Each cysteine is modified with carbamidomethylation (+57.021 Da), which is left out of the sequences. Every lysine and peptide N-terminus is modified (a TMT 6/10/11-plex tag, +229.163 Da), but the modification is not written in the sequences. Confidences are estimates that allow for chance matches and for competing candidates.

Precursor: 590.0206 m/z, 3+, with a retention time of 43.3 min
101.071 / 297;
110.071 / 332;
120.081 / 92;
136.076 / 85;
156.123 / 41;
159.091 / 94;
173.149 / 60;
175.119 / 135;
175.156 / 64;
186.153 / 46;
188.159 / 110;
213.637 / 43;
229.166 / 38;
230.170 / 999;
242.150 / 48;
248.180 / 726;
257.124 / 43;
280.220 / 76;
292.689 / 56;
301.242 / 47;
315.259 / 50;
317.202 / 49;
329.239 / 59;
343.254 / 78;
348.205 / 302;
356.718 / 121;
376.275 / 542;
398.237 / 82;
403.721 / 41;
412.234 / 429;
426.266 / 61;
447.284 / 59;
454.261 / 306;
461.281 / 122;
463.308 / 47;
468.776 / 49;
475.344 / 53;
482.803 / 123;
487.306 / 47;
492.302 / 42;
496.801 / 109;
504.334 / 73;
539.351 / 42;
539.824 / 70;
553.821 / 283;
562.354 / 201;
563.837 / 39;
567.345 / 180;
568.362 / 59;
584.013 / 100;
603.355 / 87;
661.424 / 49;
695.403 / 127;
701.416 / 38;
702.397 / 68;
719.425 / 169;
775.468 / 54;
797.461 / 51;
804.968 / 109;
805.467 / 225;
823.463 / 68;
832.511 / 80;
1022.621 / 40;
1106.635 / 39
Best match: SHIQQLIQSQK (0.99)
Formula: C72[13C]8H136N20[15N]2O22
Backbone bonds with an ion: 9 of 10
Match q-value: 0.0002
Protein match: Rapunzel 4 (rpz4, A0A669DWT8)
Stretches of unproven order: Q8-S9
Fragment assignments: imm. Q 101.071 | imm. H 110.071 | intact tag 230.170 | b(1) 317.202 | b(4)^2+ 348.205 | y(1) 376.275 | b(5)-NH3^2+ 403.721 | b(5)^2+ 412.234 | a(2) 426.266 | b(2) 454.261 | b(6)^2+ 468.776 | y(2)-NH3 487.306 | y(2) 504.334 | a(3) 539.351 | b(3) 567.345 | p-H2O^3+ 584.013 | b(4) 695.403 | y(4)-H2O 701.416 | y(4)-NH3 702.397 | y(4) 719.425 | b(5) 823.463 | y(5) 832.511

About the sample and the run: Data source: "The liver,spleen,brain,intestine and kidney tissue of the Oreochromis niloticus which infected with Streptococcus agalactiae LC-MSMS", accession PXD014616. The sample was obtained from Oreochromis niloticus niloticus. The enzyme used for digestion was trypsin. For these measurements the instrument was Q Exactive and fragmentation was done by HCD.